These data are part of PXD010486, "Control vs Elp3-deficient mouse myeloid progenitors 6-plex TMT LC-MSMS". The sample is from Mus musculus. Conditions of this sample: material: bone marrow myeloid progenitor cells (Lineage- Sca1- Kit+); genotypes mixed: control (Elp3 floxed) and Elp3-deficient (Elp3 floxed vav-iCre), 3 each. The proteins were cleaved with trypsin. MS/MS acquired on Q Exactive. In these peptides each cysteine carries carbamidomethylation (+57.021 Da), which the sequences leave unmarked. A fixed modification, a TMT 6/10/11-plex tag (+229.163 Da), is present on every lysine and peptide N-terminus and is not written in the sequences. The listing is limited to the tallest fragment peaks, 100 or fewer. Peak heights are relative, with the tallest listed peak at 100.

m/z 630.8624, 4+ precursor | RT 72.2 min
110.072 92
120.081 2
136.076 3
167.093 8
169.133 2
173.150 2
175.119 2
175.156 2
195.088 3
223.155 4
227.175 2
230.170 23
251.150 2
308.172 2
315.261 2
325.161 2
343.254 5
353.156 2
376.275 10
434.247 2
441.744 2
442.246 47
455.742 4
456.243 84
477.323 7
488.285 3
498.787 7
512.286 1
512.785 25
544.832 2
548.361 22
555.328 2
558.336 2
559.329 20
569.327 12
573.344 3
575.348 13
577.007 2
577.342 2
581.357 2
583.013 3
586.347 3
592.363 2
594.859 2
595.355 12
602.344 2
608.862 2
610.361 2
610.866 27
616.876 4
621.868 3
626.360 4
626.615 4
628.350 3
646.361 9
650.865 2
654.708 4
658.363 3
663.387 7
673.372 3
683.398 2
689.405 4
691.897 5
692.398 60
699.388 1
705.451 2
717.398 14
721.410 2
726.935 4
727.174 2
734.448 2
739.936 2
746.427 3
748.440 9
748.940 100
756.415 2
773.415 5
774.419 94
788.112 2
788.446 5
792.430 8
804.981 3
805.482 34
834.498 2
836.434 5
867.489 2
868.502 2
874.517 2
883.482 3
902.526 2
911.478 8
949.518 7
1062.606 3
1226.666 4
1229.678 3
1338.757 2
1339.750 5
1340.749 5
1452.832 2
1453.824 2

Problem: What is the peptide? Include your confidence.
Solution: ITDSAGHILYAKEDATK
Estimated confidence: firm, 99%

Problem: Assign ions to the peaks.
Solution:
immonium H 110.072
immonium Y 136.076
GH-CO internal 167.093
GH internal 195.088
HI-CO internal 223.155
IL internal 227.175
whole tag 230.170
HI internal 251.150
GHI internal 308.172
a1 315.261
b1 343.254
SAGH internal 353.156
y1 376.275
b7 2+ 456.243
y2 477.323
b8 2+ 512.785
y3 548.361
b3 559.329
b9 2+ 569.327
y6 2+ 575.348
b12 3+ 577.007
b12 3+ iso1 577.342
y11 3+ 583.013
YAK internal 592.363
y7 2+ 610.866
prec-H2O 4+ 626.360
prec-H2O 4+ iso1 626.615
b4-H2O 628.350
b4 646.361
b10 2+ 650.865
y14 3+ 654.708
b14 3+ 658.363
y4 663.387
AKED internal 673.372
y8-H2O 2+ 683.398
a5 689.405
y8 2+ 692.398
b5-H2O 699.388
LYAK internal 705.451
b5 717.398
YAKE internal 721.410
y9-H2O 2+ 739.936
a6 746.427
y9 2+ 748.940
b6-H2O 756.415
b6 774.419
y5 792.430
y10 2+ 805.482
a7 883.482
y12 2+ 902.526
b7 911.478

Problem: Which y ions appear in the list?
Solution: y1, y2, y3, y4, y5, y6, y7, y8, y9, y10, y11, y12 and y14.